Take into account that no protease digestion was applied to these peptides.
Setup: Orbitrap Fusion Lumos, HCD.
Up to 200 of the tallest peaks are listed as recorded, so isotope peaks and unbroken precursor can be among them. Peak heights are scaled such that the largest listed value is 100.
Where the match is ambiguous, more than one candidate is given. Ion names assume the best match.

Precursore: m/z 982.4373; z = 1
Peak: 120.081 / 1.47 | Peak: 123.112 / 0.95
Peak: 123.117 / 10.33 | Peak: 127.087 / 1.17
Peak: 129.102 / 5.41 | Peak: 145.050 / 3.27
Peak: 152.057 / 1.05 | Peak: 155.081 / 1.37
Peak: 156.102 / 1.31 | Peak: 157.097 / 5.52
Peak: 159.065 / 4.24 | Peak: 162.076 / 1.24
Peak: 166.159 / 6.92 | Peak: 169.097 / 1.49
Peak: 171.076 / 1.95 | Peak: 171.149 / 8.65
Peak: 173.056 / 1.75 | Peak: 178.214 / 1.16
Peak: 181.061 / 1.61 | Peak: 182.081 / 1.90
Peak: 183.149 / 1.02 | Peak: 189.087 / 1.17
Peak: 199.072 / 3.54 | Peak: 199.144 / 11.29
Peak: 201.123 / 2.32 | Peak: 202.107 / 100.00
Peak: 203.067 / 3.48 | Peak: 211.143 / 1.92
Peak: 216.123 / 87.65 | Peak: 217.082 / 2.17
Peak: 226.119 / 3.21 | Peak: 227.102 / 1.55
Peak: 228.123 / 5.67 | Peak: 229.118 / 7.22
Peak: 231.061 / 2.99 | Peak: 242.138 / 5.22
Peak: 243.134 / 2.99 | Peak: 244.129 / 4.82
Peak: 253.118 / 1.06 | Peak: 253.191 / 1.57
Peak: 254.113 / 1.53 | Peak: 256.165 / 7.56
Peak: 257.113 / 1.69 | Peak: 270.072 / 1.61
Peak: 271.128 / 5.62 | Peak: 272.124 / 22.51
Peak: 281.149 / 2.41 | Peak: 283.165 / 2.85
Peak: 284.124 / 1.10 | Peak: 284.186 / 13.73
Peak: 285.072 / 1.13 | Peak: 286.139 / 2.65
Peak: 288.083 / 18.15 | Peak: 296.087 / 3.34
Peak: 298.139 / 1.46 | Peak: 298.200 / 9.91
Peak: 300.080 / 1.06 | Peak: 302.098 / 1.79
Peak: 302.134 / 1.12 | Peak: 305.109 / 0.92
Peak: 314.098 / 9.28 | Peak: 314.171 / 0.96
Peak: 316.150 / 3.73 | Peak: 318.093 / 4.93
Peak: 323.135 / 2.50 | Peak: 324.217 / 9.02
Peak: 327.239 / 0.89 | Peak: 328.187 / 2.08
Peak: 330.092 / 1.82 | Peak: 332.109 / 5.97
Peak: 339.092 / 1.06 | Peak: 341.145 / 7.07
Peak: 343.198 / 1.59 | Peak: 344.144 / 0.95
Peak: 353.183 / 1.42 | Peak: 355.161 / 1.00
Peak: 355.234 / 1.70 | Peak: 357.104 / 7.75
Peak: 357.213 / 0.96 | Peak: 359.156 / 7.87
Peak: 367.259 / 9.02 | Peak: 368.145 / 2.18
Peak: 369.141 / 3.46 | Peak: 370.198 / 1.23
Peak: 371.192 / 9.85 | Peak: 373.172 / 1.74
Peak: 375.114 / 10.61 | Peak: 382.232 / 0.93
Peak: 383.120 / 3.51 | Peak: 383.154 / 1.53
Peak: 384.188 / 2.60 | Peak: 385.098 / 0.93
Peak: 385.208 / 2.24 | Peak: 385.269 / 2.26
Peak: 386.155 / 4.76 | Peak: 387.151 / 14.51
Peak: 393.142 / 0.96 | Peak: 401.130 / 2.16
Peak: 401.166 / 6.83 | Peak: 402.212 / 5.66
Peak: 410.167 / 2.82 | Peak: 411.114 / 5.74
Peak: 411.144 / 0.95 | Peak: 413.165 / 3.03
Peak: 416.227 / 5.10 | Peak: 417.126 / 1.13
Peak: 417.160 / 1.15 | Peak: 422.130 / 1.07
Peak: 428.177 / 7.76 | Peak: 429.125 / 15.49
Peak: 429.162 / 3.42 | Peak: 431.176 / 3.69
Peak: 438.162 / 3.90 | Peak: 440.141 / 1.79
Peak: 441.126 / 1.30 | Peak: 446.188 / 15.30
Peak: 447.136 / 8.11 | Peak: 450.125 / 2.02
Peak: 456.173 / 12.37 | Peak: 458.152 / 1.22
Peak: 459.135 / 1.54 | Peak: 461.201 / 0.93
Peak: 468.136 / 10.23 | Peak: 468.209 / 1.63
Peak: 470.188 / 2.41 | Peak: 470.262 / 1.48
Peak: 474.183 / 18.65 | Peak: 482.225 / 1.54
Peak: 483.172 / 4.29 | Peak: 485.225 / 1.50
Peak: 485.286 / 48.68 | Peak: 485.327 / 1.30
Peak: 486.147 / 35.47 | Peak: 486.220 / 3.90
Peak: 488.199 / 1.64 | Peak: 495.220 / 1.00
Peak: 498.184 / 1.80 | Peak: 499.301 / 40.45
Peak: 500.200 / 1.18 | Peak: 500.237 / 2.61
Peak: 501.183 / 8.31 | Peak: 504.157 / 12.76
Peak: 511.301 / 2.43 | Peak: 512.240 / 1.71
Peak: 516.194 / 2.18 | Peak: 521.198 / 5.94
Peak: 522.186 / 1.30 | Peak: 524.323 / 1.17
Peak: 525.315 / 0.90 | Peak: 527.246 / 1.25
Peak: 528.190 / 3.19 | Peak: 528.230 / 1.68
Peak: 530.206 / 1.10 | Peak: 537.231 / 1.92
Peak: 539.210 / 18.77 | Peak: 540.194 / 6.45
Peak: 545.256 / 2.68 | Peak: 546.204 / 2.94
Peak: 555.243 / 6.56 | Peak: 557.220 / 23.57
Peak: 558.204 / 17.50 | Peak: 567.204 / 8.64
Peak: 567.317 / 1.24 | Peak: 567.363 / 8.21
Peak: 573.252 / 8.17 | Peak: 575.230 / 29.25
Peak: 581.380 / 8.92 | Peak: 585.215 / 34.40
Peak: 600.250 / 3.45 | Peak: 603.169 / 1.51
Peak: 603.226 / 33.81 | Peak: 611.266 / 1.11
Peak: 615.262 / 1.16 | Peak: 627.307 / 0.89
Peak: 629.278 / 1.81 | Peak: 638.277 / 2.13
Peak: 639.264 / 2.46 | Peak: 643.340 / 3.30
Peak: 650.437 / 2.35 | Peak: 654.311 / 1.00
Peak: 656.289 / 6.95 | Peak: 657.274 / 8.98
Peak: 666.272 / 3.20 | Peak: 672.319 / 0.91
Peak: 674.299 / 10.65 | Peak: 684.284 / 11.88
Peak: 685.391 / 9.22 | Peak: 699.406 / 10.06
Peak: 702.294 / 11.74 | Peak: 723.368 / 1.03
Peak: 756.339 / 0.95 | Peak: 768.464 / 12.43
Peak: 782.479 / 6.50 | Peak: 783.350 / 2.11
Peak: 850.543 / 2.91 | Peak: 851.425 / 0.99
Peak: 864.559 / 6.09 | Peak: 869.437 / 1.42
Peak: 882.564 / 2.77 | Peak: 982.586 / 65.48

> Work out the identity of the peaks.
y1 182.081
a2 189.087
b2 217.082
y2 281.149
b3 332.109
b4-H2O 429.125
b4 447.136
b5-H2O 486.147
b5 504.157
a6 575.230
b6-H2O 585.215
b6 603.226
a7 674.299
b7-H2O 684.284
b7 702.294
b8-H2O 783.350

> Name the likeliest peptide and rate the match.
ESDDGVVVY (secure)

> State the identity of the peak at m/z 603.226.
m/z 603.226, ion b6, the first 6 residues (ESDDGV), charge 1+.

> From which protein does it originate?
Probable ATP-dependent RNA helicase DDX60 (DDX60, Q8IY21), residues 805 to 813.

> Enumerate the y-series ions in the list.
y1 and y2.

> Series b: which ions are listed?
b2, b3, b4, b5, b6 and b7.